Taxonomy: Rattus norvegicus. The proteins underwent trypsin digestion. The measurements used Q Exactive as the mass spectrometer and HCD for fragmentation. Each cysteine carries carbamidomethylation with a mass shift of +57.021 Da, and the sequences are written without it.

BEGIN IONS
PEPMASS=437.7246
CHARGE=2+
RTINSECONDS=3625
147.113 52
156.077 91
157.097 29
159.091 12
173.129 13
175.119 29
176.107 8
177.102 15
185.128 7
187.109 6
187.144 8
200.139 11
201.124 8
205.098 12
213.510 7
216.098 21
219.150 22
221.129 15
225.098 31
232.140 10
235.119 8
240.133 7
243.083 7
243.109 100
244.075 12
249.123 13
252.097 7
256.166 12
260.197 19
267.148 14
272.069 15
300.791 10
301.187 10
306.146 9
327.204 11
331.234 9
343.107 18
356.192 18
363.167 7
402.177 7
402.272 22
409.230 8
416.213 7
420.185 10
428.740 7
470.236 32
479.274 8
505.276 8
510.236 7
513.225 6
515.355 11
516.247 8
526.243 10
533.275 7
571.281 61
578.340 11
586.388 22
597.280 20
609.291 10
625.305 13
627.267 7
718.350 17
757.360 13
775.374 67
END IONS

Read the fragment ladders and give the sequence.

The precursor ion (m/z 437.7246, charge 2+) has a neutral mass of 873.435 Da.

y ladder, read from the C-terminal end, beginning with water plus a proton (19.018):
y1 156.077: +137.059 = H
y2 243.109: +87.032 = S
y3 356.192: +113.083 = L/I
y4 470.236: +114.044 = N
y5 571.281: +101.045 = T
y6 718.350: +147.069 = F
y7 775.374: +57.024 = G
Gap between the last y ion and the whole peptide (MH+): 99.07 = V

The matching peptide is VGFTNISH; 873.434 Da is its calculated mass. These steps cannot tell L from I.

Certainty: 0.99
Annotated peaks:
y2+ 243.11
y1+ 156.08
y7+ 775.37
y5+ 571.28
y4+ 470.24
y2-H2O+ 225.10
b2+ 157.10
int(TN) 216.10
y3+ 356.19
y6+ 718.35
int(GF-CO) 177.10
int(FT-CO) 221.13
int(FT) 249.12
int(IS-CO) 173.13
y7-H2O+ 757.36
int(GF) 205.10
int(GFTN) 420.19
int(GFT) 306.15
int(IS) 201.12
int(TNIS) 416.21
int(FTN) 363.17